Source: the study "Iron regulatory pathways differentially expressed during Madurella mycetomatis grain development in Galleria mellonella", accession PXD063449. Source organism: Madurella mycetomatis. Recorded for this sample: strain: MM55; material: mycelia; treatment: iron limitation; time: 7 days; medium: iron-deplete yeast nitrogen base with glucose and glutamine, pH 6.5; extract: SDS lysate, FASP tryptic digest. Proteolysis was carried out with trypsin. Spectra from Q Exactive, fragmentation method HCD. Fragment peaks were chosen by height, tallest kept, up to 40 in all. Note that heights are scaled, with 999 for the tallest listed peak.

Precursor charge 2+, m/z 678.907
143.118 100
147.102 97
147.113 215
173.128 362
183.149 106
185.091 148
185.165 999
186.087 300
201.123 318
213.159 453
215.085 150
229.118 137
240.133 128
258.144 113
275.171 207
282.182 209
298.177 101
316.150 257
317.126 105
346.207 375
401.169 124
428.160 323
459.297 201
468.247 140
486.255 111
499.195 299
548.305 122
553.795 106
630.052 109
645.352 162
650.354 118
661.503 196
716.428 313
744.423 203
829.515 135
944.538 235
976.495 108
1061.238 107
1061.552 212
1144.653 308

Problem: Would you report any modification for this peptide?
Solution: Nope.

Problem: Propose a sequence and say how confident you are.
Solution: VISLDLGSLIAGAK
Confidence: confident, 99%

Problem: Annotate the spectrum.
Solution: y(1) at 147.113 | a(2) at 185.165 | y(2)-NH3 at 201.123 | b(2) at 213.159 | int LD at 229.118 | y(3)-NH3 at 258.144 | y(3) at 275.171 | b(3)-H2O at 282.182 | int SLD at 316.150 | y(4) at 346.207 | y(8) at 716.428 | y(9) at 829.515 | y(10) at 944.538 | y(12) at 1144.653